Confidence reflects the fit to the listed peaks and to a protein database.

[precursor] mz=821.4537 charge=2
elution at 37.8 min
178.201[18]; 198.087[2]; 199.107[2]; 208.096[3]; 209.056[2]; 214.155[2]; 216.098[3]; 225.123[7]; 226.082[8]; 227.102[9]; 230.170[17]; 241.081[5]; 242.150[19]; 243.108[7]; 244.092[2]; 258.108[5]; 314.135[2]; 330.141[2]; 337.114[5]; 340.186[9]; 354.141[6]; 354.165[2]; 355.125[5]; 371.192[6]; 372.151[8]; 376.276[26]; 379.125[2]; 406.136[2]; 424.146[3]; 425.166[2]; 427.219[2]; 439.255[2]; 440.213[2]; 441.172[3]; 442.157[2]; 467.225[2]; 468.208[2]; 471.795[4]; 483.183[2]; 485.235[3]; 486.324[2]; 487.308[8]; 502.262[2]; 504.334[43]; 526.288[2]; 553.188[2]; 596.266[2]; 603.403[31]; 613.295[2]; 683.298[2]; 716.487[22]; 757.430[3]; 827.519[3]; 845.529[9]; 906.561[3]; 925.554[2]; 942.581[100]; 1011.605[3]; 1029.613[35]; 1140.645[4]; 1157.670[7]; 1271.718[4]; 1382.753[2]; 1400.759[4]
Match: LQENQSPELVQK[TMT6plex]
ID confidence: 99%
Competing matches: none
Mods: a TMT 6/10/11-plex tag on K12; Chemical formula: C68[13C]4H121N18[15N]O24; Theoretical neutral mass: 1640.8936 Da; Precursor mass error: -0.5 ppm; Intensity explained: 87%; Bonds covered: 10 of 11; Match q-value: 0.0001; From protein: Protein OS-9 (Os9, Q8K2C7); Position in protein: 509-520; Order not shown by the fragments: L1-Q2
Assigned peaks: internal QS-H2O 198.087, internal PE-CO 199.107, a2 214.155, internal QS 216.098, b2-NH3 225.123, internal EN-H2O 226.082, internal PE 227.102, cleaved tag 230.170, b2 242.150, internal NQ 243.108, internal EN 244.092, internal QE 258.108, internal SPE 314.135, internal NQS 330.141, internal PEL 340.186, internal QEN-H2O 354.141, b3-NH3 354.165, b3 371.192, internal QEN 372.151, y1 376.276, internal SPEL 427.219, internal PELV 439.255, b4-H2O 467.225, b4-NH3 468.208, y6++ 471.795, b4 485.235, y2-H2O 486.324, y2-NH3 487.308, y2 504.334, b5-NH3 596.266, y3 603.403, b5 613.295, b6-NH3 683.298, y4 716.487, y5-H2O 827.519, y5 845.529, y6-NH3 925.554, y6 942.581, y7-H2O 1011.605, y7 1029.613, y8-NH3 1140.645, y8 1157.670, y9 1271.718, y10-H2O 1382.753, y10 1400.759

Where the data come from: The sample was taken from Mus musculus. Sample conditions: run type: fraction series; material: liver; genotype: Hlcs floxed; time: 24 h fasted; tmt mix: eGFP-injected control and iCre-injected Hlcs liver knockout; fraction: 9. Proteolysis was carried out with trypsin. Instrument: Orbitrap Fusion Lumos (fragmentation by HCD).